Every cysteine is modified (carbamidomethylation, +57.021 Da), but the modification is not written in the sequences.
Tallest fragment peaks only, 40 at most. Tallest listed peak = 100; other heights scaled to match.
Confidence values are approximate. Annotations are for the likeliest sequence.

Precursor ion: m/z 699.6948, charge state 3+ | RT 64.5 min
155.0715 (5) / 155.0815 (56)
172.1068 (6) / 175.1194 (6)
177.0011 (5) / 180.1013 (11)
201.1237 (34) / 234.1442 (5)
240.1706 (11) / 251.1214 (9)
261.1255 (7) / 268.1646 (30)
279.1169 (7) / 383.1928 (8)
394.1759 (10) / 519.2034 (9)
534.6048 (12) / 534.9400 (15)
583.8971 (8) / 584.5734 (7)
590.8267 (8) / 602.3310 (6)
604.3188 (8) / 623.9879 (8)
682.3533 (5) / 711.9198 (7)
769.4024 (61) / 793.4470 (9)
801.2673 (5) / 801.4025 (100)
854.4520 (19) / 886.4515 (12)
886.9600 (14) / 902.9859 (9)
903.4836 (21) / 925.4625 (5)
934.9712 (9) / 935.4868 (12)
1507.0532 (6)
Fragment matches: y2 +SK 234.14, y3 +C 394.18, y5 +PI 604.32, y13 2+ 801.40, y15 2+ +GL 886.45, y16 2+ +P 934.97, b4 383.19, y13-CH4SO 2+ 769.40, y15-CH4SO 2+ 854.45, y16-CH4SO 2+ 902.99, a2 201.12, LPG internal 268.16, y15 2+ isotope 886.96
Peptide: DLPGLPLVRPCQM[+15.9949]PICSK, probability 90%
Modified residues: oxidation on M13 | Theoretical neutral mass: 2096.0581 Da | Precursor error: +2.1 ppm | Cleavages seen: 7 of 17 | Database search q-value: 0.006 | Source protein: ADAMTS-like 3 (Adamtsl3, G3UXC7)

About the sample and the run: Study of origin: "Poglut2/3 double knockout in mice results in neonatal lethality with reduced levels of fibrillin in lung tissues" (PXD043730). In terms of species, the sample is from Mus musculus. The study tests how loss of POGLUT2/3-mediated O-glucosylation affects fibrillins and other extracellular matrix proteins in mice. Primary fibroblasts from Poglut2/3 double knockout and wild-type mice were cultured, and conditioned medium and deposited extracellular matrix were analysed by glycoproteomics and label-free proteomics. Protease used: trypsin. Setup: Q Exactive, HCD.